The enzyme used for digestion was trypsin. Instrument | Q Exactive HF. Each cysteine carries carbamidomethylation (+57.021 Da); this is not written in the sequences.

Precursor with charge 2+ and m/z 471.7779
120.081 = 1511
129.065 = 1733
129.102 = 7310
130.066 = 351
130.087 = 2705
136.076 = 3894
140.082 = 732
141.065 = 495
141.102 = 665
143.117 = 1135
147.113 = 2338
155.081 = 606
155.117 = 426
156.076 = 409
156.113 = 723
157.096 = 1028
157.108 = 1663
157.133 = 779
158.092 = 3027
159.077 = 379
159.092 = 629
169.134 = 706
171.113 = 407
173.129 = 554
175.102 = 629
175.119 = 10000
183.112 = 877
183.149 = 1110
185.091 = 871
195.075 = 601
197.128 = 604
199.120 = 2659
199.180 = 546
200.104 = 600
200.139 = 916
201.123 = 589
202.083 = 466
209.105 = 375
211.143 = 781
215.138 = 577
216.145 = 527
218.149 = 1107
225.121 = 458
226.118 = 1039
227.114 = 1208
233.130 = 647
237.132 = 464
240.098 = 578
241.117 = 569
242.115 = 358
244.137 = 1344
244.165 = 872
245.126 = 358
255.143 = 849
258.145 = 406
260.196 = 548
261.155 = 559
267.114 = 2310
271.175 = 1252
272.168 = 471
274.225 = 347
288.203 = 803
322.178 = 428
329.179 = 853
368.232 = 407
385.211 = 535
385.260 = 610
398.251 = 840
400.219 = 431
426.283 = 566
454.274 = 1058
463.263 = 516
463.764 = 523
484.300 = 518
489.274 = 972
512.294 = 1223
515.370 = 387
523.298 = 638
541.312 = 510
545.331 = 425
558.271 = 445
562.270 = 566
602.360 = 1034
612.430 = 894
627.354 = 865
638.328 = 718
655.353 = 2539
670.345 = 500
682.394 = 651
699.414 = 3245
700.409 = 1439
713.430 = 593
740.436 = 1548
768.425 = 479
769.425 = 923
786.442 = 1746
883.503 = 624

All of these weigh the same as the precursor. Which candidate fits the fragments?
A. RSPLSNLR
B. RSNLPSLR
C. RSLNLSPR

A.

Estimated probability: 99%
Assignments: y1-H2O 157.108, y1-NH3 158.092, y1 175.119, a2 216.145, b2-NH3 227.114, b2 244.137, y2-NH3 271.175, y2 288.203, y7-NH3++ 385.211, a4 426.283, b4 454.274, precursor-NH3++ 463.263, precursor-NH3++ M+1 463.764, y4 489.274, b5-H2O 523.298, b5 541.312, y5 602.360, a6 627.354, b6-NH3 638.328, b6 655.353, y6-NH3 682.394, y6 699.414, a7 740.436, b7 768.425, y7-NH3 769.425, y7 786.442